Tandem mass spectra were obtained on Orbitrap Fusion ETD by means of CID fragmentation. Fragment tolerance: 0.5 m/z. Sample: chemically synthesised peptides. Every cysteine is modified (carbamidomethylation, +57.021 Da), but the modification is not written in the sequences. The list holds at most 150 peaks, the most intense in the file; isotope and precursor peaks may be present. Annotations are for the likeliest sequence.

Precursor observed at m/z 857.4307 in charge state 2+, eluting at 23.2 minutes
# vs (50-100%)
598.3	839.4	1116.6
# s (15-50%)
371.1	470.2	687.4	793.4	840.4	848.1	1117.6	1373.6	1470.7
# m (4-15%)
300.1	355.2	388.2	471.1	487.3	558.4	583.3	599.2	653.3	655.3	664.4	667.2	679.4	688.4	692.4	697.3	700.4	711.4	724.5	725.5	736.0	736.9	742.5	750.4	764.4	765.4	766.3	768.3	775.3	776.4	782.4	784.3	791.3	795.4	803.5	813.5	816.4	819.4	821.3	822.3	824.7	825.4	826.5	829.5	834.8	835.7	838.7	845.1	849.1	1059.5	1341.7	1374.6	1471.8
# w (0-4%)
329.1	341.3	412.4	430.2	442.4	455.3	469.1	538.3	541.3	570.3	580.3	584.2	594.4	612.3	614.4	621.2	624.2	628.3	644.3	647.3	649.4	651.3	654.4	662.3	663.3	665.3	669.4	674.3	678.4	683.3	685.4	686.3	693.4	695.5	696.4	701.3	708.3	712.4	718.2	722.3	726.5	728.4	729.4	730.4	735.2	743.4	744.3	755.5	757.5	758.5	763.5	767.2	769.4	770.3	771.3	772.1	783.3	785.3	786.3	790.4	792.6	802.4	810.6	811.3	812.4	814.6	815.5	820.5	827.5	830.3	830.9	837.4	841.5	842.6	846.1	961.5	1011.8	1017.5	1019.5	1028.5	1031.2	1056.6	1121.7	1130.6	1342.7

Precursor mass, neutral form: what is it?
The calculation (m/z − 1.00728) × 2 returns 1712.847 Da.

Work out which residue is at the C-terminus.
Glutamine, symbol Q.

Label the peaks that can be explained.
m/z 598.3: y5
m/z 697.3: y6
m/z 1019.5: y9
m/z 1373.6: y12
m/z 687.4: y12^2+
m/z 736.9: y13^2+
m/z 341.3: b4
m/z 695.5: b7
m/z 1017.5: b10
m/z 1116.6: b11
m/z 1341.7: b13
m/z 1470.7: b14
m/z 355.2: y3-18
m/z 1130.6: y10-18
m/z 538.3: a6
m/z 848.1: p-18^2+
m/z 599.2: y5 M+1
m/z 1117.6: b11 M+1
m/z 1342.7: b13 M+1
m/z 1374.6: y12 M+1
m/z 1471.8: b14 M+1

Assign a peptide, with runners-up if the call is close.
AAVVPQEHQGVPQEPQ, 99%

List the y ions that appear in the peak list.
y5, y6, y9, y12 and y13.

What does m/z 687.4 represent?
m/z 687.4: y12^2+, the last 12 residues (PQEHQGVPQEPQ), charge 2+.